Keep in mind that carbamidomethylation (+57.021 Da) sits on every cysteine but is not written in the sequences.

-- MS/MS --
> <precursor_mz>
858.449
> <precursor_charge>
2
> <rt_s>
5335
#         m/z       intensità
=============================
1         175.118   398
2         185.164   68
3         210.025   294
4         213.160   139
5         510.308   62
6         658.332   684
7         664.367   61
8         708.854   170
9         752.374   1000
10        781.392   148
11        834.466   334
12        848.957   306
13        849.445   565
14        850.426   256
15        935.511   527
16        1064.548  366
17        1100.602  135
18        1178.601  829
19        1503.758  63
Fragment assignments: 752.374 is y14^2, 1178.601 is y11, 658.332 is y12^2, 849.445 is precursor-18^2, 935.511 is y9, 175.118 is y1, 1064.548 is y10, 834.466 is y8, 708.854 is y13^2, 781.392 is b7, 213.160 is b2, 185.164 is a2, 1503.758 is y14, 664.367 is y6
Putative peptide: LVSTHNETGLTSSLTR [near certain, 99%]
Elemental formula: C71H122N22O27
Intensity explained: 84%
Bond coverage: 9 of 15
From protein: Bifunctional protein PutA (putA, Q88D80)
Stretches of unproven order: L1-V2, G9-L10, T11-T15

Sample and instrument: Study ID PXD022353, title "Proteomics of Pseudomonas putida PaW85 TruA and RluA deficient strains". The sample was sourced from Pseudomonas putida KT2440. Digestion of the proteins employed trypsin. The spectra were recorded on LTQ Orbitrap XL.